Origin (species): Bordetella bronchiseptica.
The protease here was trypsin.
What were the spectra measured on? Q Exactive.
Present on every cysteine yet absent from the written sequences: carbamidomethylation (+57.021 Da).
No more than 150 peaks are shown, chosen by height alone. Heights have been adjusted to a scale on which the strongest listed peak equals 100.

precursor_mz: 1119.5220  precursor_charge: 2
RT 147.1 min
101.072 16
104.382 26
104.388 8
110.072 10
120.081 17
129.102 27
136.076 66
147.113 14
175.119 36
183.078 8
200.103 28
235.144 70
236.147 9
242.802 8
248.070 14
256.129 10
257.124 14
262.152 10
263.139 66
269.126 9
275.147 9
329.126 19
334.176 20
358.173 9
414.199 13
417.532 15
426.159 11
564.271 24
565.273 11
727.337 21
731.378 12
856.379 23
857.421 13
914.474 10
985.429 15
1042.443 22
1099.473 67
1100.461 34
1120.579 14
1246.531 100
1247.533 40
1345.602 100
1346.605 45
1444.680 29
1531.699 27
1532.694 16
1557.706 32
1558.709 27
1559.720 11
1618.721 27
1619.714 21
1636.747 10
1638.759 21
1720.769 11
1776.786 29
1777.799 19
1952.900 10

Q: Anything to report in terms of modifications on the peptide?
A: No, none to report.

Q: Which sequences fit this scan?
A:
1. YVAQGTSSVVFGGEEYGTGSSR (0.99)

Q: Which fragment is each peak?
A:
175.119 → y1
262.152 → y2
564.271 → y6
727.337 → y7
856.379 → y8
985.429 → y9
1042.443 → y10
1099.473 → y11
1246.531 → y12
1345.602 → y13
1444.680 → y14
1531.699 → y15
1618.721 → y16
1776.786 → y18
263.139 → b2
334.176 → b3
235.144 → a2
200.103 → internal AQ
257.124 → internal AQG
358.173 → internal AQGT
101.072 → imm(Q)
120.081 → imm(F)
136.076 → imm(Y)
236.147 → a2 isotope
565.273 → y6 isotope
1247.533 → y12 isotope
1346.605 → y13 isotope
1532.694 → y15 isotope
1619.714 → y16 isotope
1777.799 → y18 isotope

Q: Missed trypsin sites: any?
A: None present.

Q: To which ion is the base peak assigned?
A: The peak at m/z 1246.531 is y12: the last 12 residues (FGGEEYGTGSSR), charge 1+.